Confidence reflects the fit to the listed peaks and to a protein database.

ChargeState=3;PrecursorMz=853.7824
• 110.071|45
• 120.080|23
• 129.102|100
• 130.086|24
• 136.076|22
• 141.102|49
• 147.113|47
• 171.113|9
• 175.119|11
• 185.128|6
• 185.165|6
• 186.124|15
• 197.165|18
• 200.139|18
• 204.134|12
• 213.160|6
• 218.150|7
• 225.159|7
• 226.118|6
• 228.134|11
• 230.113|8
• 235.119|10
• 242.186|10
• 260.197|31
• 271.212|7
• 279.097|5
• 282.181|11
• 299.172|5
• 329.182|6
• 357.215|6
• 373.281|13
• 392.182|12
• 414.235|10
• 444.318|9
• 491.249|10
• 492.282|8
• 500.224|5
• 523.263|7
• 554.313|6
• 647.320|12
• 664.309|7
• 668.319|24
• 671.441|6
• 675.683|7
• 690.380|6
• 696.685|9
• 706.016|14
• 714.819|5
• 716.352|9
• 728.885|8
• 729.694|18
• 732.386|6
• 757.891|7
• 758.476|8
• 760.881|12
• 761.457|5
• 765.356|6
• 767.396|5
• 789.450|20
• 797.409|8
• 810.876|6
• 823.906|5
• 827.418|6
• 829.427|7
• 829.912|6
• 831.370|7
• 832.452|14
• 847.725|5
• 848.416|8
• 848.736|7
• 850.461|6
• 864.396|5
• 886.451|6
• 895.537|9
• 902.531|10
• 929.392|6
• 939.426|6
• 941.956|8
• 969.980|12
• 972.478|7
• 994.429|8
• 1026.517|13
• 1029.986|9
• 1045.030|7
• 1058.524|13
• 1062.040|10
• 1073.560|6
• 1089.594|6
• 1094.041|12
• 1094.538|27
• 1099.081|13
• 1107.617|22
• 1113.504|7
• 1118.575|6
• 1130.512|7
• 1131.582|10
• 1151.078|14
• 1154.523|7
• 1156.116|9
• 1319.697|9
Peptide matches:
  K(+57.02)IDYLVIHHM(+15.99)EPDHSGGLALLK: 0.75
  (+57.02)-KIDYLVIHHM(+15.99)EPDHSGGLALLK: 0.10
Too few site-determining ions to place the modification firmly.
Ion assignments (top candidate): immonium H 110.071, y1-H2O 129.102, y1-NH3 130.086, immonium Y 136.076, b2-H2O^2 141.102, y1 147.113, internal GGL 228.134, y2-H2O 242.186, y2 260.197, a2 271.212, b2-NH3 282.181, internal GGLA 299.172, y3 373.281, internal IDY 392.182, b3 414.235, y4 444.318, internal DYLV 491.249, y11^2 554.313, y7 671.441, b5 690.380, y14-CH4SO^2 728.885, y8 758.476, y14^2 760.881, a6 761.457, b6 789.450, b13-H2O^2 823.906, p-CH4SO^3 832.452, y9 895.537, b7 902.531, b18^2 1058.524, y19^2 1073.560, b19^2 1094.041, b19^2 iso1 1094.538, y11 1107.617, y13-CH4SO 1319.697

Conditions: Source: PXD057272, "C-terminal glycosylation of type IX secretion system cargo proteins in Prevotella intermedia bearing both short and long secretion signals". Biological source: Prevotella intermedia ATCC 25611 = DSM 20706. The study characterises C-terminal glycosylation and signal cleavage of type IX secretion system cargo proteins in Prevotella intermedia, which carry short or long C-terminal signal domains. Membrane and outer membrane vesicle fractions were partially deglycosylated, separated by SDS-PAGE into gel segments and analysed by LC-MS/MS; culture fluid proteins below 10 kDa were analysed to locate cleavage sites. Conditions of this sample: strain: ATCC 25611; medium: brain-heart infusion and tryptic soy broth with hemin, vitamin K and cysteine; time: 24 h growth. Protease for the digest: trypsin. Note that the instrument was Orbitrap Fusion Lumos.